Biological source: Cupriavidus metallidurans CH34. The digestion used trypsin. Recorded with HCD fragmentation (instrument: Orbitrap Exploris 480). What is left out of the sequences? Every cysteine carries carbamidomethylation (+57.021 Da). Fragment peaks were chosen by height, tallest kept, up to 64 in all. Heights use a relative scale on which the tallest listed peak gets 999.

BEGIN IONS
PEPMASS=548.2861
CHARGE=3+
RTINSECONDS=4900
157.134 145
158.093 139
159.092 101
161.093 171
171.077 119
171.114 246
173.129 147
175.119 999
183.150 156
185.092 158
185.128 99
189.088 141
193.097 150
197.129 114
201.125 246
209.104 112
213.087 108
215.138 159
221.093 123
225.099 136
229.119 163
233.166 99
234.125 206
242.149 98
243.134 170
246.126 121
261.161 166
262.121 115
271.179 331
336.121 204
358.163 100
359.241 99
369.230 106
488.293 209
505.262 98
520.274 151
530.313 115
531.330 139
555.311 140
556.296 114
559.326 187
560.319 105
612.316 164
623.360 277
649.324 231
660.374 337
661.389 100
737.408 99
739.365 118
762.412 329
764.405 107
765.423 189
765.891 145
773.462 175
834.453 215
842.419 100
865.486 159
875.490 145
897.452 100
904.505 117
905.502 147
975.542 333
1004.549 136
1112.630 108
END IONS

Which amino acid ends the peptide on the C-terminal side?
R, arginine.

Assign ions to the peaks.
175.119 y1 +R, 359.241 y3 +AI, 488.293 y4 +E, 559.326 y5 +A, 660.374 y6 +T, 773.462 y7 +L, 904.505 y8 +M, 975.542 y9 +A, 171.114 b2 +LG, 739.365 b7, 158.093 y1-NH3, 271.179 y2-NH3

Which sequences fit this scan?
LGCLSHAMLTAEAIR
Chance of being right: 99%

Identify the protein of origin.
ATP-dependent dethiobiotin synthetase BioD (bioD, Q1LS74), residues 161 to 175.

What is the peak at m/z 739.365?
m/z 739.365 corresponds to b7, i.e. the first 7 residues (LGCLSHA), charge 1+.

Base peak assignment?
At m/z 175.119 the ion is y1, which denotes the last residue (R), charge 1+.

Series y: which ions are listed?
y1, y3, y4, y5, y6, y7, y8 and y9.